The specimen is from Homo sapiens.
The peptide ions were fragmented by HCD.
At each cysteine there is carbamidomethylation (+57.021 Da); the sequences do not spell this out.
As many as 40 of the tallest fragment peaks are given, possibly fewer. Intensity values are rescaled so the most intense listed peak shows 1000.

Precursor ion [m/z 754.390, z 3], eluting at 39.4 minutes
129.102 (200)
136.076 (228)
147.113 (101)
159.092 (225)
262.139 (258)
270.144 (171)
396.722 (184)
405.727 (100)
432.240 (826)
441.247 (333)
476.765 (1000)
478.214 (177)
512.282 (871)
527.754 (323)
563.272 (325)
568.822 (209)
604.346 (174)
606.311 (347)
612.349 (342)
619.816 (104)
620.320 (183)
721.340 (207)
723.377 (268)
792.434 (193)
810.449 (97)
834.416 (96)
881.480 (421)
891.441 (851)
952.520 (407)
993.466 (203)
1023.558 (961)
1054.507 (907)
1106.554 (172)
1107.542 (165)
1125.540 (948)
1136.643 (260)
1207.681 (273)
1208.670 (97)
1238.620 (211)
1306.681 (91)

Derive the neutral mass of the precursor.
In daltons, 2260.148, from (m/z − 1.00728) × 3.

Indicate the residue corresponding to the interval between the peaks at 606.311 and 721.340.
Difference 115.029, in line with aspartate (D) (residue mass 115.027).

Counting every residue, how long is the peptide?
The peptide is 21 residues long.

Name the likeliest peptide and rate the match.
RVINEPTAAALAYGLDKSEDK
Confidence in the match: highly likely, 90%

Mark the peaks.
m/z 476.765: b9 2+
m/z 1023.558: b10
m/z 1125.540: y10
m/z 1054.507: y9
m/z 512.282: b10 2+
m/z 891.441: y8
m/z 432.240: b8-H2O 2+
m/z 881.480: b8
m/z 952.520: b9
m/z 606.311: y5
m/z 612.349: b5
m/z 441.247: b8 2+
m/z 563.272: y10 2+
m/z 527.754: y9 2+
m/z 1207.681: b12
m/z 1136.643: b11
m/z 262.139: y2
m/z 136.076: immonium Y
m/z 1238.620: y11
m/z 568.822: b11 2+
m/z 721.340: y6
m/z 129.102: y1-H2O
m/z 792.434: b7-H2O
m/z 396.722: b7-H2O 2+
m/z 478.214: y4
m/z 604.346: b12 2+
m/z 270.144: PTA internal
m/z 1107.542: y10-H2O
m/z 619.816: y11 2+
m/z 147.113: y1
m/z 405.727: b7 2+
m/z 810.449: b7
m/z 834.416: y7

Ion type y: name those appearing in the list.
y1, y2, y4, y5, y6, y7, y8, y9, y10 and y11.

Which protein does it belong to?
Stress-70 protein, mitochondrial (HSPA9, P38646), residues 218 to 238.

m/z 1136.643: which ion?
m/z 1136.643: b11, the first 11 residues (RVINEPTAAAL), charge 1+.

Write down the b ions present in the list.
b5, b7, b8, b9, b10, b11 and b12.